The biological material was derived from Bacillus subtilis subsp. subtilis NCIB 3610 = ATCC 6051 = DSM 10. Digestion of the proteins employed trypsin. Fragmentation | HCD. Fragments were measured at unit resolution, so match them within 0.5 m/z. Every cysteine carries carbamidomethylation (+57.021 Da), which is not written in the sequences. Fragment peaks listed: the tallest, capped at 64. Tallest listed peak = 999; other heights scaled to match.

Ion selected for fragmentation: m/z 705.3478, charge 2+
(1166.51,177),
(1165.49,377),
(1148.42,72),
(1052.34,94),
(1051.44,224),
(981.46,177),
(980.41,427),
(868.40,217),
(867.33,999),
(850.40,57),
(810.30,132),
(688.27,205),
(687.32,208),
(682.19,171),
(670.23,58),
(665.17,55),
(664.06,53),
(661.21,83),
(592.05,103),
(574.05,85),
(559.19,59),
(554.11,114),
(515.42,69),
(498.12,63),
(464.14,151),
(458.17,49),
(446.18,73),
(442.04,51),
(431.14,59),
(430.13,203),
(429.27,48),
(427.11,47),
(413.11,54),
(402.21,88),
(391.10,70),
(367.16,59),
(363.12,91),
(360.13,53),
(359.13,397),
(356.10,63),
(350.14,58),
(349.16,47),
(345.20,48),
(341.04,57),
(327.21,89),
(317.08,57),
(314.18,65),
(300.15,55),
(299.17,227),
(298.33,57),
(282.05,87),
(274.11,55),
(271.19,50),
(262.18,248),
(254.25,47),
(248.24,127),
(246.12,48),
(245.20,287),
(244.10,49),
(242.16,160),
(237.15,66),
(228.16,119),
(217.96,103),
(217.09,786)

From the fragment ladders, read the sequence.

Given a precursor m/z of 705.3478 and a charge of 2+, the neutral mass equals 1408.681 Da.

The y ladder begins at 19.018 (water plus a proton) and is read from the C-terminus:
y2 262.18: +243.16 = a mass that would fit D + K/Q, or E + N, or G + W, or R + S
y3 391.10: +128.92 = E
y4 554.11: +163.01 = Y
y5 682.19: +128.08 = K/Q
y6 810.30: +128.11 = K/Q
y7 867.33: +57.03 = G
y8 980.41: +113.08 = L/I
y9 1051.44: +71.03 = A
y10 1165.49: +114.05 = N
Between the last y ion and the whole peptide (MH+): 244.20 = a mass that would fit D + E, or F + P, or L/I + M, or M(+15.99) + P

Take a proton (1.007) as the start and read the b series from the N-terminus:
b2 245.20: +244.19 = a mass that would fit D + E, or F + P, or L/I + M, or M(+15.99) + P
b3 359.13: +113.93 = N
b4 430.13: +71.00 = A

So far the sequence reads [244.19]NALG(K/Q)(K/Q)YE[243.16], with masses in place of the unread parts. Each L may be isoleucine.

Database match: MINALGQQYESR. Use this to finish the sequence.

MI accounts for the 244.19 gap (calc. 244.125).
SR accounts for the 243.16 gap (calc. 243.133).
Its calculated mass is 1408.677 Da, and the precursor gives 1408.681.

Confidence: very strong, 99%
Peak identities: {"y2 +SR": 262.18, "y3 +E": 391.10, "y4 +Y": 554.11, "y5 +Q": 682.19, "y6 +Q": 810.30, "y7 +G": 867.33, "y8 +L": 980.41, "y9 +A": 1051.44, "y10 +N": 1165.49, "b2 +MI": 245.20, "b3 +N": 359.13, "b4 +A": 430.13, "y2-H2O": 244.10, "y5-NH3": 665.17, "y7-NH3": 850.40, "b3-H2O": 341.04, "b4-NH3": 413.11, "a2": 217.09, "a4": 402.21, "b3 M+1": 360.13, "b4 M+1": 431.14, "y7 M+1": 868.40, "y8 M+1": 981.46, "y9 M+1": 1052.34, "y10 M+1": 1166.51}